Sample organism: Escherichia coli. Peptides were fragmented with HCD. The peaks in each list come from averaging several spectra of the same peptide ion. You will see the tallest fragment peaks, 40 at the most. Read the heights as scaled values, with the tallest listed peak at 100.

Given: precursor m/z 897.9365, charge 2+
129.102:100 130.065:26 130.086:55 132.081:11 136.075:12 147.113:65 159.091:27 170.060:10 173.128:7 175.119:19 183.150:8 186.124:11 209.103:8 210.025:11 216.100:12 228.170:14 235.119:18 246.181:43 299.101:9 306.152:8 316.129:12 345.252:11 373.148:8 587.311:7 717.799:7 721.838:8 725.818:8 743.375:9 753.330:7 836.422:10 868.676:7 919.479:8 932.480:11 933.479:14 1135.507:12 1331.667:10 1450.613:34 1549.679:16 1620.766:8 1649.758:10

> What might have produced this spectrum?
WEGITRPY[Nitro]SAEDVVK - 99%

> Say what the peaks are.
y1-H2O	129.102
y1-NH3	130.086
immonium Y	136.075
y1	147.113
immonium W	159.091
y2-H2O	228.170
y2	246.181
b2	316.129
y3	345.252
b3	373.148
b12²⁺	725.818
b6	743.375
b9	1135.507
b12	1450.613
b13	1549.679

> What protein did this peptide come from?
Isocitrate lyase (aceA, P0A9G6), residues 20 to 34.

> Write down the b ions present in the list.
b2, b3, b6, b9, b12 and b13.